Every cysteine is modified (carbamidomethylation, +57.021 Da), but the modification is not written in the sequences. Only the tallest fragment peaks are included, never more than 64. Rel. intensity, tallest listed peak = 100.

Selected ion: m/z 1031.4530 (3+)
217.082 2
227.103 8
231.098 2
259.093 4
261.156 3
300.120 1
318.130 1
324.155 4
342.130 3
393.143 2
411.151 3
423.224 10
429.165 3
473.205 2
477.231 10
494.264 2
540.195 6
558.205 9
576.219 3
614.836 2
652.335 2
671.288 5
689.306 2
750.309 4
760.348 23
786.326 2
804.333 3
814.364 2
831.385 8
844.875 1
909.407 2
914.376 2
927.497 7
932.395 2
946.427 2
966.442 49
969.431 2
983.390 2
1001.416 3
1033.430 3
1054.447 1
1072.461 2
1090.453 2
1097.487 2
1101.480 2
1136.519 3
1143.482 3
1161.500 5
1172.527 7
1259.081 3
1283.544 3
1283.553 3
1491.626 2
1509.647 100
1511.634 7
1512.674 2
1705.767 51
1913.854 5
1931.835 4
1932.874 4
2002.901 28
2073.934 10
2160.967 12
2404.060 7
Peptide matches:
* EETSELDQSAAPEPVPEGEEHAPADSENK - confident
Modifications: none | Chemical formula: C127H194N34O56 | Precursor error: -0.2 ppm | Protein: SERPINE1 mRNA-binding protein 1 isoform X1 (serbp1b, E7EYQ0) | Protein's organism: Danio rerio | Measured neutral mass: 3091.337 Da | Order not fixed by the main ion series: T3-E5, P12-E13, P14-V15, P16-E17, G18-E19, E20-H21, P23-D25, S26-E27, N28-K29
Peak assignments:
217.082	SE internal
227.103	PE internal
231.098	a2
259.093	b2
261.156	y2
300.120	ETS-H2O internal
318.130	ETS internal
324.155	PEP internal
342.130	b3-H2O
423.224	PEPV internal
429.165	b4-H2O
477.231	y4
558.205	b5-H2O
576.219	b5
671.288	b6-H2O
689.306	b6
760.348	y7
786.326	b7-H2O
804.333	b7
814.364	y8-NH3
831.385	y8
844.875	y16-NH3²⁺
909.407	y17-NH3²⁺
914.376	b8-H2O
932.395	b8
966.442	y18²⁺
1001.416	b9-H2O
1090.453	b10
1097.487	y10
1136.519	y22-NH3²⁺
1143.482	b11-H2O
1161.500	b11
1259.081	y24²⁺
1283.553	y12
1491.626	y14-H2O
1509.647	y14
1705.767	y16
1913.854	y18-H2O
2002.901	y19
2073.934	y20
2160.967	y21
2404.060	y23

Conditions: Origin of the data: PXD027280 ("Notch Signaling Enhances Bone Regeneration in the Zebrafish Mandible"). Source species: Danio rerio. Conditions of this sample: material: regenerating mandible tissue. Peptides were generated by digestion with trypsin. Recorded on Q Exactive HF. The software merged each recognised isotope cluster into one peak at charge 1.